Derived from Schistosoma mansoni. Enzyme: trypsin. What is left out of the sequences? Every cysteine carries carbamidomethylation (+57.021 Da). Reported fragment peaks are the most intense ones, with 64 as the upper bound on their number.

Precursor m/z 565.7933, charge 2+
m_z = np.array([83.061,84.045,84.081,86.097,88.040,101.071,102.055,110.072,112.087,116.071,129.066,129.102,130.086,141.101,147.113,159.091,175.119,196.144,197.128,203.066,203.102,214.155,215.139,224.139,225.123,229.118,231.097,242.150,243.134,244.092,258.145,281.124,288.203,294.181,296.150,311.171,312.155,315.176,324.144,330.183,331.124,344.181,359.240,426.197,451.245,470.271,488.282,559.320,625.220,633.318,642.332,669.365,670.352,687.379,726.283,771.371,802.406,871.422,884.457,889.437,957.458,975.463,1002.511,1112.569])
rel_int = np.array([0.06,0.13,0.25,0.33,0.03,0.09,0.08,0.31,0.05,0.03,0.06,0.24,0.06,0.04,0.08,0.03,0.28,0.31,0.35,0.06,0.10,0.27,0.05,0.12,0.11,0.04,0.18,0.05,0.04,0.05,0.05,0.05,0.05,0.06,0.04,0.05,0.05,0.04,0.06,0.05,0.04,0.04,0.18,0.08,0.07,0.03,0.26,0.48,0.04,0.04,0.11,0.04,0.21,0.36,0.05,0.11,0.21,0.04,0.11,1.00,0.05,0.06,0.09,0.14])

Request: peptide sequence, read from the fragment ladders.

Given a precursor m/z of 565.7933 and a charge of 2+, the neutral mass equals 1129.572 Da.

In the y series, reading runs from the C-terminus and begins at water plus a proton (19.018):
y1 175.119: +156.101 = R
y2 288.203: +113.084 = L/I
y3 359.240: +71.037 = A
y4 488.282: +129.042 = E
y5 559.320: +71.038 = A
y6 687.379: +128.059 = Q
y7 802.406: +115.027 = D
y8 889.437: +87.031 = S
From the final y ion to the whole peptide (MH+): 241.14 = perhaps L/I + Q (order unknown)

Combined: [241.14 Da]SDQAEALR. These steps give only the mass of each gap. I and L are not distinguished.

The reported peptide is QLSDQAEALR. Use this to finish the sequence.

QL weighs 241.143, for the gap of 241.14.
Its calculated mass is 1129.573 Da, and the precursor gives 1129.572.

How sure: near certain, 99%
Explained peaks: 175.119 y1; 288.203 y2; 359.240 y3; 488.282 y4; 559.320 y5; 687.379 y6; 802.406 y7; 889.437 y8; 242.150 b2; 470.271 y4-H2O; 669.365 y6-H2O; 670.352 y6-NH3; 871.422 y8-H2O; 224.139 b2-H2O; 225.123 b2-NH3; 311.171 b3-H2O; 312.155 b3-NH3; 426.197 b4-H2O; 101.071 a1; 214.155 a2; 203.066 SD internal; 244.092 DQ internal; 331.124 SDQ internal; 84.045 imm(E-H2O); 86.097 imm(L/I); 88.040 imm(D); 102.055 imm(E); 112.087 imm(R-NH3)